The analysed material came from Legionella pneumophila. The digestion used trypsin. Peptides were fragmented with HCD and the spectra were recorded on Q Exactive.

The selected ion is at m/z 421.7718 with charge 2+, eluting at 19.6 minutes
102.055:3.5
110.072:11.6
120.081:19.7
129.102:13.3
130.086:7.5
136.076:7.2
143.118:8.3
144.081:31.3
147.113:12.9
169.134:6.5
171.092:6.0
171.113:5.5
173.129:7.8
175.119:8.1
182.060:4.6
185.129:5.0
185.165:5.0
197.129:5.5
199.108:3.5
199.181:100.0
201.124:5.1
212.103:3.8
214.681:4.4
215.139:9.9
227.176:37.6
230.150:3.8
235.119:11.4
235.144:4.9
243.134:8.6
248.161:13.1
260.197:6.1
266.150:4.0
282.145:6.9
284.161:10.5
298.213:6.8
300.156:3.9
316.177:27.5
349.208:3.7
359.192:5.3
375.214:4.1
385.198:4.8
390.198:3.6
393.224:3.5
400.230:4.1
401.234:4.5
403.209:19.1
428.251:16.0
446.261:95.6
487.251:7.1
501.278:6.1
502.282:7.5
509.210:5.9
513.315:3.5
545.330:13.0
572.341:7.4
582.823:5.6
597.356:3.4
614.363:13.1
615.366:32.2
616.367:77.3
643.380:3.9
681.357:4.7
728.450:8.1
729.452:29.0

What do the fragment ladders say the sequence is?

Given a precursor m/z of 421.7718 and a charge of 2+, the neutral mass equals 841.529 Da.

Beginning at water plus a proton (19.018), read the y ions from the C-terminus:
y1 147.113: +128.095 = K
y2 248.161: +101.048 = T
y3 349.208: +101.047 = T
y4 446.261: +97.053 = P
y5 545.330: +99.069 = V
y6 616.367: +71.037 = A
y7 729.452: +113.085 = L/I
Mass difference, last y ion to MH+: 113.08 = L/I

b ions: N-terminus first, starting mass one proton (1.007):
b2 227.176: +226.169 = maybe L/I + L/I
b3 298.213: +71.037 = A

ILAVPTTK matches; calculated mass 841.527 Da. The masses do not tell L from I, so that choice is not read from the ladders.

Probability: 0.99
Explained peaks:
y1-H2O+ 129.10
y1-NH3+ 130.09
internal-AV-CO 143.12
y1+ 147.11
internal-VP-CO 169.13
internal-AV 171.11
internal-LA 185.13
internal-VP 197.13
internal-PT 199.11
a2+ 199.18
b2+ 227.18
y2-H2O+ 230.15
y2+ 248.16
internal-PTT-H2O 282.15
b3+ 298.21
internal-PTT 300.16
y3+ 349.21
y4-H2O+ 428.25
y4+ 446.26
y5+ 545.33
y6+ 616.37
y7+ 729.45